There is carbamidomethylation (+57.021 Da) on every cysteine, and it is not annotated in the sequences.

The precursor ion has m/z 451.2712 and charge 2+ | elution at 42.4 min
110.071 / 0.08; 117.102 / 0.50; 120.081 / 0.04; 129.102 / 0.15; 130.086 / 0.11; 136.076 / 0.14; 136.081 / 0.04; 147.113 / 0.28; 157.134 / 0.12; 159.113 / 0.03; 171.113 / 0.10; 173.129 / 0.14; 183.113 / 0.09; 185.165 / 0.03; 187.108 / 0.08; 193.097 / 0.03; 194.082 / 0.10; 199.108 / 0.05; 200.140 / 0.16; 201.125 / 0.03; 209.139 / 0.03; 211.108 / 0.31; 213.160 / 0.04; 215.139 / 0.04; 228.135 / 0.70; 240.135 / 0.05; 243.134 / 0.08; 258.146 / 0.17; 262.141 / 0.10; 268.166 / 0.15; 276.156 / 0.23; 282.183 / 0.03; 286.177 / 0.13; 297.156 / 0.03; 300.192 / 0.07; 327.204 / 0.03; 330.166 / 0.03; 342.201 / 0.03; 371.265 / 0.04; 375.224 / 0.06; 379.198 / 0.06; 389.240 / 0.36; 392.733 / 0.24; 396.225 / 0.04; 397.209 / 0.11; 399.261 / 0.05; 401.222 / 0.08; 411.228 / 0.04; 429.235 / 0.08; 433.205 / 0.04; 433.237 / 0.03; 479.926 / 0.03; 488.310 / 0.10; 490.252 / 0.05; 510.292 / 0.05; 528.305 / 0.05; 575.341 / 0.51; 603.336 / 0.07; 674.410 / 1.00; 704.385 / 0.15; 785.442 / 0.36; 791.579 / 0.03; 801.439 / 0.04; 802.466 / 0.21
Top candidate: VQVSVLEK, probability 99%
Modifications: none
Elemental formula: C40H72N10O13
Share of listed intensity explained: 70%
Bonds covered: 7 of 7
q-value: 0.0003
Protein: Osmiophilic body protein G377 (PBANKA_1463000, A0A509B231)
Protein positions: 1148-1155
Peaks accounted for:
ion	m/z
y1-H2O	129.102
y1-NH3	130.086
y1	147.113
internal VS-CO	159.113
internal VL-CO	185.165
internal VS	187.108
a2	200.140
b2-NH3	211.108
internal VL	213.160
internal LE-CO	215.139
b2	228.135
internal LE	243.134
y2-H2O	258.146
internal VSV-H2O	268.166
y2	276.156
internal SVL-H2O	282.183
internal VSV	286.177
internal SVL	300.192
b3	327.204
internal VLE	342.201
y3	389.240
y7-H2O++	392.733
b4-H2O	396.225
b4-NH3	397.209
internal VSVL	399.261
internal SVLE	429.235
y4	488.310
y5	575.341
y6	674.410
y7-NH3	785.442
y7	802.466

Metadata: Species sampled: Plasmodium berghei ANKA. Sample conditions: strain: ANKA. enzyme=trypsin. Instrument | Orbitrap Fusion Lumos.